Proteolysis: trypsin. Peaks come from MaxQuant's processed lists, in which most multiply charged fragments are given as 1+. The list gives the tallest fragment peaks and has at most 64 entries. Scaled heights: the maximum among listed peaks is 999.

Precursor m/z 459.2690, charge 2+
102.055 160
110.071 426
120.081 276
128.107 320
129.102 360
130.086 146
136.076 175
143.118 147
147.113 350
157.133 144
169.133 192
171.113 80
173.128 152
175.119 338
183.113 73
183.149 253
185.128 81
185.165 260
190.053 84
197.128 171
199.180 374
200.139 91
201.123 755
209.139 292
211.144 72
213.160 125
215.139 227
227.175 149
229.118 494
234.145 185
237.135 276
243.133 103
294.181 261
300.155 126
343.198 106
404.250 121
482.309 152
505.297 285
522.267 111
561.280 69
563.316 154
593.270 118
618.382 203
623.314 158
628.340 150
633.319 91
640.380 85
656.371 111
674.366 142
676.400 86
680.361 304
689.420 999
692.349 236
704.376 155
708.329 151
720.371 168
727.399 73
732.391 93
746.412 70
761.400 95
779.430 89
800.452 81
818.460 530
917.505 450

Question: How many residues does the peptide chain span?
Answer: A total of 9 residues.

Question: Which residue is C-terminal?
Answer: K, lysine.

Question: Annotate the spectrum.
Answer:
147.113 → y_1
234.145 → y_2
404.250 → y_4
505.297 → y_5
618.382 → y_6
689.420 → y_7
818.460 → y_8
229.118 → b_2
300.155 → b_3
129.102 → y_1-H2O
130.086 → y_1-NH3
800.452 → y_8-H2O
201.123 → a_2
343.198 → internal ALTG
102.055 → imm E

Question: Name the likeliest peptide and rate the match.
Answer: VEALTGISK - very strong, 99%

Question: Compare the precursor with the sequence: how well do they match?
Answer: The theoretical value, m/z 459.2687, yields a relative error of +0.5 ppm.